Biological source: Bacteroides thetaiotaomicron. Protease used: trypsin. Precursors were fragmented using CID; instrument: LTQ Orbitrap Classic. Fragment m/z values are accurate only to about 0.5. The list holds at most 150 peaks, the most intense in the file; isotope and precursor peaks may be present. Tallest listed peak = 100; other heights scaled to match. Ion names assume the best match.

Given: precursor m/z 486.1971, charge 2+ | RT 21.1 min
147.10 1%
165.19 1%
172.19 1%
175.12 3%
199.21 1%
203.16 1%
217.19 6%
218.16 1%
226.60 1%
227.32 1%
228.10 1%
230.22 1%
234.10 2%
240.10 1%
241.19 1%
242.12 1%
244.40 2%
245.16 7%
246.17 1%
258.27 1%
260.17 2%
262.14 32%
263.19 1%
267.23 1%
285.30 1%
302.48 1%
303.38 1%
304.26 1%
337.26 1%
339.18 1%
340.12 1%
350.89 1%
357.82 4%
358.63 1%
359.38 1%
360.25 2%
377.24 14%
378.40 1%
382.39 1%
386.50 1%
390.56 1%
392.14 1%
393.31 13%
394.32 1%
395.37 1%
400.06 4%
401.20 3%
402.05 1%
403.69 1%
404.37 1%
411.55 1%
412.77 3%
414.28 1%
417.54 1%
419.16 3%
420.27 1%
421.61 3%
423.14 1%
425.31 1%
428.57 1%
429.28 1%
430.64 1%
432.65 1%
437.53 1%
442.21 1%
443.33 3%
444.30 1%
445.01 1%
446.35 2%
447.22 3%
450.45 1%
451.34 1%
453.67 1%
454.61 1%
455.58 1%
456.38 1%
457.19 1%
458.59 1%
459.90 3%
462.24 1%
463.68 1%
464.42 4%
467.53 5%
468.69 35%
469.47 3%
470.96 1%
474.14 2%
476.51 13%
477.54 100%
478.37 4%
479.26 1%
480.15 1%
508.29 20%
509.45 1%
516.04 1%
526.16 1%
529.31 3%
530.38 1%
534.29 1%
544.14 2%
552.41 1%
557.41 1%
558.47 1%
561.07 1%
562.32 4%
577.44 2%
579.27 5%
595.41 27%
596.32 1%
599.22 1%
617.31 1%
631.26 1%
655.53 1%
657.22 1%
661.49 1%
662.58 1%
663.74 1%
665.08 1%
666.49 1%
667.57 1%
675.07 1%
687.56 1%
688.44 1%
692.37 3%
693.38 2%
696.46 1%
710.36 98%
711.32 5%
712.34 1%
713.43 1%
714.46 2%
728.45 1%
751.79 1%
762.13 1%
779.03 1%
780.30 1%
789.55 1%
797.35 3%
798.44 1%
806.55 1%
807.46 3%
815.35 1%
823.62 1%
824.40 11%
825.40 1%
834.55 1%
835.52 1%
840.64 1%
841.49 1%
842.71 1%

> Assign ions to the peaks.
parent-H2O++ 477.54, y6 710.36, y2 or b2 262.14, y5 595.41, y4 508.29, b3 377.24, y3 393.31, y7 824.40, y6 isotope 711.32, b5 579.27, b5-NH3 562.32, y1 175.12, b4-NH3 447.22, y7-NH3 807.46, y7++ 412.77, b7 797.35, b3-NH3 360.25, y5 isotope 596.32, y4 isotope 509.45, y7 isotope 825.40, y3 isotope 394.32, b3 isotope 378.40, b7 isotope 798.44

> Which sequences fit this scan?
#1 FNDSDMSR, 99%